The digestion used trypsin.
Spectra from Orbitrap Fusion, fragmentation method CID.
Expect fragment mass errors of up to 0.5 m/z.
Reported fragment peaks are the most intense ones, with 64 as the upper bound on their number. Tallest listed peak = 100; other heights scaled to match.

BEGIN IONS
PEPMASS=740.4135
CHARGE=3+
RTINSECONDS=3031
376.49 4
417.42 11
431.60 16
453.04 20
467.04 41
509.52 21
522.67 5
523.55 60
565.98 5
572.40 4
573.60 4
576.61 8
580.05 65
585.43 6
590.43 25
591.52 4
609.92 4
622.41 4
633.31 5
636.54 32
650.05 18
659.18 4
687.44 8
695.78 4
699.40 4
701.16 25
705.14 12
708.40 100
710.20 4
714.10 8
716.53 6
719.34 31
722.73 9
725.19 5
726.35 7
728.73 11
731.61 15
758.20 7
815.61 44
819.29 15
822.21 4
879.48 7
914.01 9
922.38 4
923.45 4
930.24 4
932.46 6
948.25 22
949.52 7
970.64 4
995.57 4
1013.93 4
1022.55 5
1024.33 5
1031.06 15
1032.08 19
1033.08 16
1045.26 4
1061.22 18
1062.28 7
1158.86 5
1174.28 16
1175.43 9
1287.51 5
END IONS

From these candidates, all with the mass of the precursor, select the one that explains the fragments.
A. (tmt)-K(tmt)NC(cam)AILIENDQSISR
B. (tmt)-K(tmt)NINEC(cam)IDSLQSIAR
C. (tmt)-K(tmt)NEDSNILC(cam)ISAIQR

(tmt)-K(tmt)NC(cam)AILIENDQSISR, choice A. In terms of matched b and y ions, the counts are 20 for A, 2 for B and 5 for C.

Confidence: near certain, 99%
Matched peaks: 580.05 = b6++, 523.55 = b5++, 815.61 = b10++, 467.04 = b4++, 636.54 = b7++, 701.16 = b2 or b8++, 948.25 = y8, 1061.22 = y9, 1174.28 = y10, 431.60 = b3++, 819.29 = y7, 705.14 = y6, 914.01 = b12-H2O++, 1175.43 = y10 isotope, 879.48 = b11++, 1062.28 = y9 isotope, 932.46 = b4, 1287.51 = y11, 1045.26 = b5, 930.24 = y8-H2O